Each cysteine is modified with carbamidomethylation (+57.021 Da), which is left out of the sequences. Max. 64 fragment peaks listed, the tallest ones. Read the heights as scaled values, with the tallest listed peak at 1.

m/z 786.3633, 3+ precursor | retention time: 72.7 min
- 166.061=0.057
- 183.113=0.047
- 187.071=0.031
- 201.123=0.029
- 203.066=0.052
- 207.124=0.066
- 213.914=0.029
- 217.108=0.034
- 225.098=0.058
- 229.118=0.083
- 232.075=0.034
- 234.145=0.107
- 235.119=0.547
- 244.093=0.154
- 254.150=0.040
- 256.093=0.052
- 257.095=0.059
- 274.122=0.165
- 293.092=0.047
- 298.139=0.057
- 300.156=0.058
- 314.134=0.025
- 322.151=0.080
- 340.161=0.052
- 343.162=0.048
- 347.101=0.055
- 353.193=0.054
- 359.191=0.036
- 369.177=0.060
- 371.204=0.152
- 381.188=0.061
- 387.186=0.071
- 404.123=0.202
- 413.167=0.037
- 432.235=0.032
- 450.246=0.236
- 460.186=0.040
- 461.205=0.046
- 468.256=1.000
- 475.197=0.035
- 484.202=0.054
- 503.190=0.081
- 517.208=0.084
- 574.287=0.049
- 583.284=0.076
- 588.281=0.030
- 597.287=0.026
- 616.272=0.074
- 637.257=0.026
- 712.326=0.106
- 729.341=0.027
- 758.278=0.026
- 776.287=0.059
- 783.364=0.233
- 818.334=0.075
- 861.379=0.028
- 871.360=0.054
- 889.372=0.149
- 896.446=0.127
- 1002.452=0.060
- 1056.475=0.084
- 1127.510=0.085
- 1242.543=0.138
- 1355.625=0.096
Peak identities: {"y2": 234.145, "y3": 371.204, "y4": 468.256, "y5": 583.284, "y6": 712.326, "y7": 783.364, "y8": 896.446, "y9": 1056.475, "y10": 1127.510, "y11": 1242.543, "y12": 1355.625, "b2": 274.122, "b4": 517.208, "b5": 616.272, "b7": 818.334, "b8": 889.372, "b9": 1002.452, "y3-H2O": 353.193, "y4-H2O": 450.246, "b8-H2O": 871.360, "a5": 588.281, "a8": 861.379, "internal-DA": 187.071, "internal-LD-CO": 201.123, "internal-SD": 203.066, "internal-PH-CO": 207.124, "internal-HS": 225.098, "internal-LD": 229.118, "internal-AC": 232.075, "internal-PH": 235.119, "internal-DQ": 244.093, "internal-DAI": 300.156, "internal-PHS": 322.151, "internal-DQV": 343.162, "internal-DAC": 347.101, "internal-SDAI": 387.186, "internal-CDQ": 404.123, "internal-AEDP": 413.167, "internal-LDAC": 460.186, "internal-CDQV": 503.190}
Candidate: ICDQVSDAILDACLAEDPHSK (0.99)
Elemental formula: C97H157N27O37S2
Theoretical neutral mass: 2356.0675 Da
Error: +0.2 ppm
Share of listed intensity explained: 83%
Cleavages seen: 16 of 20
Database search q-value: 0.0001
Neutral mass: 2356.068 Da

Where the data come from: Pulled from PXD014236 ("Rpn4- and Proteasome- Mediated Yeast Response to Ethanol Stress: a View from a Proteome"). The origin of the sample is Saccharomyces cerevisiae. Baker's yeast strains (wild type, RPN4 deletion, and reduced-proteasome PRE1 promoter mutant) were exposed briefly to ethanol. The proteomes were compared to see how the ubiquitin-proteasome system and Rpn4 shape the ethanol stress response. Experimental condition: medium: YPD. The proteins had been digested by trypsin. Instrument = Q Exactive HF.